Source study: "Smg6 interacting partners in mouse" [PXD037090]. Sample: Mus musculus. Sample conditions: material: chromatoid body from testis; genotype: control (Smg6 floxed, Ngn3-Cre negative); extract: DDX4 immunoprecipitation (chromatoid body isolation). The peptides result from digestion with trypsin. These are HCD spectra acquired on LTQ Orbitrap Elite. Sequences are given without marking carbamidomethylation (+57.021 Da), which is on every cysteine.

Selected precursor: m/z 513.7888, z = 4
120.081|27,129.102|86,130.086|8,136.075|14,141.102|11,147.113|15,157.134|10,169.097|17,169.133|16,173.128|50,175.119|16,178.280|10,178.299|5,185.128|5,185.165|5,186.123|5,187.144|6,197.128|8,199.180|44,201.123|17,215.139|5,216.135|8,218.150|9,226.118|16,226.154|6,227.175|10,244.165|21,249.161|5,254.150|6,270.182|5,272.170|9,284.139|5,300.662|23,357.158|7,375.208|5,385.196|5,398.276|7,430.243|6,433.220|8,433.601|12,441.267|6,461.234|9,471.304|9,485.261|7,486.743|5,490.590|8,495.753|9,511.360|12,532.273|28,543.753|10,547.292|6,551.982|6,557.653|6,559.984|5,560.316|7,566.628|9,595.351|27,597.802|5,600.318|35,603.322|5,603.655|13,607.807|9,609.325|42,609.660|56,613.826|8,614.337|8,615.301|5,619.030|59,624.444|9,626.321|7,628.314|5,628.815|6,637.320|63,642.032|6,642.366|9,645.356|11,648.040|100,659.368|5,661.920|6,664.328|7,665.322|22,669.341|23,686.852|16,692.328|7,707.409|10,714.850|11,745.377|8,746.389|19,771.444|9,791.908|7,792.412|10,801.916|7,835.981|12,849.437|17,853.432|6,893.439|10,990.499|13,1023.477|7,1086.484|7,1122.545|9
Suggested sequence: LIKGVIVDKDFSHPQMPK
Conf.: 99%
Modified residues: none
Monoisotopic mass: 2051.1238 Da
Precursor mass error: +1.1 ppm
Matched intensity: 36%
Protein: T-complex protein 1 subunit epsilon (Cct5, P80316)
Protein positions: 224-241
Protein's organism: Mus musculus
Neutral mass: 2051.126 Da
Order not shown by the fragments: G4-V5, D10-H13, P14-Q15
Peak annotations: 129.102 y(1)-H2O, 609.660 y(16)+++ isotope, 199.180 a(2), 609.325 y(16)+++, 600.318 y(5), 120.081 imm(F), 300.662 y(5)++, 665.322 y(11)++, 244.165 y(2), 849.437 y(15)++, 169.133 b(3)-H2O++, 147.113 y(1), 511.360 b(5), 714.850 y(12)++, 543.753 y(9)++, 227.175 b(2), 624.444 b(6), 607.807 y(10)++, 566.628 y(15)+++, 130.086 y(1)-NH3, 398.276 int. IKGV, 560.316 b(15)+++ isotope, 357.158 int. PQM, 226.154 y(2)-H2O, 559.984 b(15)+++, 375.208 y(3), 270.182 int. GVI